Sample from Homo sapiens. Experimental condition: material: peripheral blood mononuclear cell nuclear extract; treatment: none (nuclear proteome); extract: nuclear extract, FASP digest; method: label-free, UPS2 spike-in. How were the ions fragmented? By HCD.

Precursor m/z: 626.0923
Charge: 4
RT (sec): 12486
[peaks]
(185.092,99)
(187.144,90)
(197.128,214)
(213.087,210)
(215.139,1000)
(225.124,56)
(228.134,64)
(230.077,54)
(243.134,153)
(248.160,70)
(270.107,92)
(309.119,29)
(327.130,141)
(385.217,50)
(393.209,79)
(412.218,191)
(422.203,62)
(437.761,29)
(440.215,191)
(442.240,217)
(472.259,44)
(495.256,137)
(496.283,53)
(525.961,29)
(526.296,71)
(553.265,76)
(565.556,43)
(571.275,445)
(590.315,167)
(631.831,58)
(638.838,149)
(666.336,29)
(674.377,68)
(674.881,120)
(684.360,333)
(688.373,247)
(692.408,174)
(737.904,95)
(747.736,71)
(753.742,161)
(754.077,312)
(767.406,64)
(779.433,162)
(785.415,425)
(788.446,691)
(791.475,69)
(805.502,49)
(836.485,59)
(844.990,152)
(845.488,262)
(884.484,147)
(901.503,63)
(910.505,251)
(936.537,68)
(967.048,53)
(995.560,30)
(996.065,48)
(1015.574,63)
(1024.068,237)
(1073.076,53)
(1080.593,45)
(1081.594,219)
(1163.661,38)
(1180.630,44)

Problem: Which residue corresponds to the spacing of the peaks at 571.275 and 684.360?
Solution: The gap amounts to 113.085; the matching residue is leucine or isoleucine (L/I) at residue mass 113.084.

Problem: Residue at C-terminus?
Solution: Lysine, K.

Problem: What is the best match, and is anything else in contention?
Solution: EIPDGGLMLPLREPVVTLEGHTK (prob. 99%)

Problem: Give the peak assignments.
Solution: 215.139 -> a2; 788.446 -> y14++; 571.275 -> y5; 785.415 -> y7; 684.360 -> y6; 754.077 -> y21+++ isotope; 845.488 -> y15++ isotope; 910.505 -> y16++; 1024.068 -> y19++; 1081.594 -> y20++; 442.240 -> y4; 197.128 -> int PV; 213.087 -> int PD; 440.215 -> int PDGGL; 692.408 -> int PLREPV; 779.433 -> y14-H2O++; 753.742 -> y21+++; 243.134 -> b2; 844.990 -> y15++; 884.484 -> y8; 327.130 -> int PDGG; 185.092 -> int PD-CO; 270.107 -> int PDG; 393.209 -> y7++; 553.265 -> y5-H2O; 248.160 -> y2; 674.377 -> y12-H2O++; 767.406 -> y7-H2O; 228.134 -> int GGL; 901.503 -> y16-H2O++; 836.485 -> y15-NH3++; 225.124 -> b2-H2O; 230.077 -> int DGG; 967.048 -> y17++; 1073.076 -> y20-NH3++; 496.283 -> int PLRE; 385.217 -> y3; 996.065 -> y18++ isotope; 1080.593 -> y10; 565.556 -> y21++++; 995.560 -> y18++; 525.961 -> y14+++